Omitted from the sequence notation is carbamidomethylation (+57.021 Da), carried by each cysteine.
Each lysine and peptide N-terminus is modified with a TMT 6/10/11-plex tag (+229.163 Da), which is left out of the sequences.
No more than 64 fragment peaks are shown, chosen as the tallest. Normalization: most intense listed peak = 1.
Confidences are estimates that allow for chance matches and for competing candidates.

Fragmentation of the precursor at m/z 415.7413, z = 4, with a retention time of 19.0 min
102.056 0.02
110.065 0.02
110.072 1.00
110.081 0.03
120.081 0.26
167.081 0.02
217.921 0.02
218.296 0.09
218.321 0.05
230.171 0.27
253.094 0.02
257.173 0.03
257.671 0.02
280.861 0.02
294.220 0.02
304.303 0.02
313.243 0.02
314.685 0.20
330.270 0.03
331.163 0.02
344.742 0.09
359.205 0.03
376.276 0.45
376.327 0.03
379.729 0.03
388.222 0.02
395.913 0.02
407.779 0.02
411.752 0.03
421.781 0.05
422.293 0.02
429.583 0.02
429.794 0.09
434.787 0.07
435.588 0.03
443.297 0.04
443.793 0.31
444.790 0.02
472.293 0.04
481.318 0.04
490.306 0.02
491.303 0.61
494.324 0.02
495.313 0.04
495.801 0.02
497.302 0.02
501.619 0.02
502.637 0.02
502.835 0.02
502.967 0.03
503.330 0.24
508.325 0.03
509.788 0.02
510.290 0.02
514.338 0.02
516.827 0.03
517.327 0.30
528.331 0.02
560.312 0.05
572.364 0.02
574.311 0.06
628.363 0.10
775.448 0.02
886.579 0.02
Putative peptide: QRPFPYEHK
Confidence: probable
Modifications: only the fixed ones; Formula: C72[13C]8H120N18[15N]2O18; Calculated mass: 1658.9299 Da; Intensity explained: 41%; Backbone bonds with an ion: 5 of 8; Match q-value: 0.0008; Protein: Protein ARMCX6 (Armcx6, Q66HF0); Protein's organism: Rattus norvegicus; Measured neutral mass: 1658.936 Da; Order not shown by the fragments: Q1-R2, P3-F4, P5-Y6
Fragment matches:
| m/z | ion |
|---|---|
| 102.056 | imm E |
| 110.072 | imm H |
| 120.081 | imm F |
| 230.171 | cleaved tag |
| 257.173 | y2++ |
| 257.671 | b2++ |
| 376.276 | y1 |
| 379.729 | b4++ |
| 497.302 | b2-NH3 |
| 509.788 | b6++ |
| 510.290 | b6++ 13C |
| 514.338 | b2 |
| 574.311 | b7++ |

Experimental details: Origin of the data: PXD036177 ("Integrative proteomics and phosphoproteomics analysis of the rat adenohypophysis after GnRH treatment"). The sample comes from Rattus norvegicus. Digestion enzyme: trypsin. Measured on Q Exactive HF (HCD).